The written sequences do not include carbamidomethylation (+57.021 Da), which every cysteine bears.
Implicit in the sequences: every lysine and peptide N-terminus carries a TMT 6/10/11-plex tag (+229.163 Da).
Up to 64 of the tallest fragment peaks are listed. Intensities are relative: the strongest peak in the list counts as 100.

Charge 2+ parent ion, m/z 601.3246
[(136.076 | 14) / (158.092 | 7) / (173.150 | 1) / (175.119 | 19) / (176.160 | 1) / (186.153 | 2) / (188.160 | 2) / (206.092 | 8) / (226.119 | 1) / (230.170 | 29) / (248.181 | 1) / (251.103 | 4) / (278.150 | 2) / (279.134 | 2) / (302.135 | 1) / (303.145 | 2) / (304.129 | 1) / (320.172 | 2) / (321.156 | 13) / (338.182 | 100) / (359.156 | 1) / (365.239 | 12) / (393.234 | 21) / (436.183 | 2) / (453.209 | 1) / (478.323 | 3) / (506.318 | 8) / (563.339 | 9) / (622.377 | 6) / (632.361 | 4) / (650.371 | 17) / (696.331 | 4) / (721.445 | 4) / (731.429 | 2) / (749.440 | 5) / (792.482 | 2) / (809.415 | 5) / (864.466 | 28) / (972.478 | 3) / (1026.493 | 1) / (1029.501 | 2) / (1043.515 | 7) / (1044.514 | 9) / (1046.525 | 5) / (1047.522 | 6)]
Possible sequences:
1) YLGSVDYR | high, 99%
Elemental formula: C52[13C]4H85N12[15N]O16
Error: +0.4 ppm
Explained intensity: 83%
Bonds covered: 7 of 7
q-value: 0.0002
Order taken from the database: none
Assignments: 175.119 y1, 338.182 y2, 453.209 y3, 696.331 y6, 809.415 y7, 393.234 b1, 506.318 b2, 563.339 b3, 650.371 b4, 749.440 b5, 864.466 b6, 158.092 y1-NH3, 320.172 y2-H2O, 321.156 y2-NH3, 436.183 y3-NH3, 632.361 b4-H2O, 731.429 b5-H2O, 365.239 a1, 478.323 a2, 622.377 a4, 721.445 a5, 302.135 internal-SVD, 359.156 internal-GSVD, 136.076 imm Y, 230.170 whole tag

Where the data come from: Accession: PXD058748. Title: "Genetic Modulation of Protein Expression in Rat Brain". The sample was sourced from Rattus norvegicus. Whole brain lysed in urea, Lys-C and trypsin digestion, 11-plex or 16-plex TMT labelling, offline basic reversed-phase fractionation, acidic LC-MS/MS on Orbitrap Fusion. Recorded for this sample: material: whole brain. The digest was prepared with trypsin. Instrument and fragmentation method: Orbitrap Fusion, HCD.